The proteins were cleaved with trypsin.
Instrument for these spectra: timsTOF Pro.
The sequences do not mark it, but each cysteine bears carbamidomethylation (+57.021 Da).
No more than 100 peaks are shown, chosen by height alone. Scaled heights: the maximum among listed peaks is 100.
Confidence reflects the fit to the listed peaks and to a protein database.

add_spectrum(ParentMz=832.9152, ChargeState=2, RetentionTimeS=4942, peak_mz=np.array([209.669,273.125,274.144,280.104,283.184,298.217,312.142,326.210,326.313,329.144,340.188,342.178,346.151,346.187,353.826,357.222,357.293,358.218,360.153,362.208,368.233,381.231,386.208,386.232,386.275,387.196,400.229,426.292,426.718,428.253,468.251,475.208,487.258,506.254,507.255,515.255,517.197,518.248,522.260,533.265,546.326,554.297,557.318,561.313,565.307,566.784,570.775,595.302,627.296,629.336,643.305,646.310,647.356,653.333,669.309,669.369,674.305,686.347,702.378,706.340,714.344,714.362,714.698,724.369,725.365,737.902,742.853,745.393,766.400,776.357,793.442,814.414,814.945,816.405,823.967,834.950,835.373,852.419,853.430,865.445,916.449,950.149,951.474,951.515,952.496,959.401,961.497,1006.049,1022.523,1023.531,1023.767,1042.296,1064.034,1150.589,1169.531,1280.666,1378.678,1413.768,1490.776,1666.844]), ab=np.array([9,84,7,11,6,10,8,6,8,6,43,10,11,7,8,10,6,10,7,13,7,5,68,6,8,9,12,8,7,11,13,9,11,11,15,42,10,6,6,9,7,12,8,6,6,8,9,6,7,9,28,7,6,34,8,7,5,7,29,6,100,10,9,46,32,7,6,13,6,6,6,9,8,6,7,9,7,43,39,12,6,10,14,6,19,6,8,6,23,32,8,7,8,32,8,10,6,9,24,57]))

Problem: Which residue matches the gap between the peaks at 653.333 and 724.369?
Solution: The gap equals 71.036 and corresponds to alanine (A), which has a residue mass of 71.037.

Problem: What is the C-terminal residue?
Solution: Arginine, i.e. R.

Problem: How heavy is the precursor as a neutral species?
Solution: It is 1663.816 Da, since (m/z − 1.00728) × 2 gives that value.

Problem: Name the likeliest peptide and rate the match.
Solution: [+27.9949]-FPLEQAVQAFETTR
Probability: 0.90

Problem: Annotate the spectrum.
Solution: 273.125 is b2; 329.144 is internal EQA; 340.188 is internal PLE; 358.218 is a3; 386.208 is b3; 426.718 is y7++; 487.258 is a4; 506.254 is y4; 515.255 is b4; 566.784 is y10-H2O++; 643.305 is b5; 653.333 is y5; 706.340 is y6-H2O; 714.344 is b6; 724.369 is y6; 725.365 is y6 13C; 745.393 is y13++; 852.419 is y7; 951.474 is y8; 1022.523 is y9; 1150.589 is y10

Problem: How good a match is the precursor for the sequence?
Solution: Error in ppm: -2.8 (calculated m/z 832.9176).

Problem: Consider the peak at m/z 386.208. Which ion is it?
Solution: m/z 386.208 is labelled b3, which refers to the first 3 residues (FPL), charge 1+.

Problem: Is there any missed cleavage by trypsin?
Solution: Zero.